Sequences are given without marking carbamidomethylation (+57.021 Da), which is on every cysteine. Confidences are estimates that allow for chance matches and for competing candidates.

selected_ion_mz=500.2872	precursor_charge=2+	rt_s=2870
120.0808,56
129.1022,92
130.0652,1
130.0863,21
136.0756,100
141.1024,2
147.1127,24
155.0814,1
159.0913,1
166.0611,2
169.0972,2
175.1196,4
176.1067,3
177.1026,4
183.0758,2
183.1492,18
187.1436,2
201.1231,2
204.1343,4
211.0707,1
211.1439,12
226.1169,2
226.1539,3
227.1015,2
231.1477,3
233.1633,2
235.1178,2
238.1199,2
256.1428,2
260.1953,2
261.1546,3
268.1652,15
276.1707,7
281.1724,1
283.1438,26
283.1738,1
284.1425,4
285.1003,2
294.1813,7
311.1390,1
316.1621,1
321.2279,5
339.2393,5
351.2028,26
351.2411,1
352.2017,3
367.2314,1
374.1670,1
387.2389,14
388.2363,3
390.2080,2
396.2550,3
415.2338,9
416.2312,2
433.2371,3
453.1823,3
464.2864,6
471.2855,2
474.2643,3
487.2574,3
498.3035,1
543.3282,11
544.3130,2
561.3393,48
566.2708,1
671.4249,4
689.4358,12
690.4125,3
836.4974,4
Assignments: 147.1127 = y1 +K | 294.1813 = y2 +F | 351.2028 = y3 +G | 464.2864 = y4 +I | 561.3393 = y5 +P | 281.1724 = y5^2+ | 689.4358 = y6 +K | 836.4974 = y7 +F | 311.1390 = b2 +YF | 129.1022 = y1-18 | 130.0863 = y1-17 | 276.1707 = y2-18 | 544.3130 = y5-17 | 283.1438 = a2 | 183.1492 = internal-PI-28 | 211.1439 = internal-PI | 226.1539 = internal-KP | 268.1652 = internal-PIG | 339.2393 = internal-KPI | 415.2338 = internal-PIGF | 120.0808 = immonium F | 136.0756 = immonium Y
Top hit: YFKPIGFK [99%]
PTMs: none; Formula: C52H74N10O10; Calculated monoisotopic mass: 998.5589 Da; Precursor mass error: +0.9 ppm; Bond coverage: 7 of 7; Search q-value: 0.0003; Protein match: Conserved domain protein (TDE_2369, Q73K53); Protein positions: 45-52; Measured neutral mass: 998.560 Da

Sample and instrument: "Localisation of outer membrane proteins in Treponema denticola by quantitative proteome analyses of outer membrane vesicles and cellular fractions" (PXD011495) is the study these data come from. This one is from Treponema denticola ATCC 35405. The sample was digested using trypsin. Instrument = Q Exactive.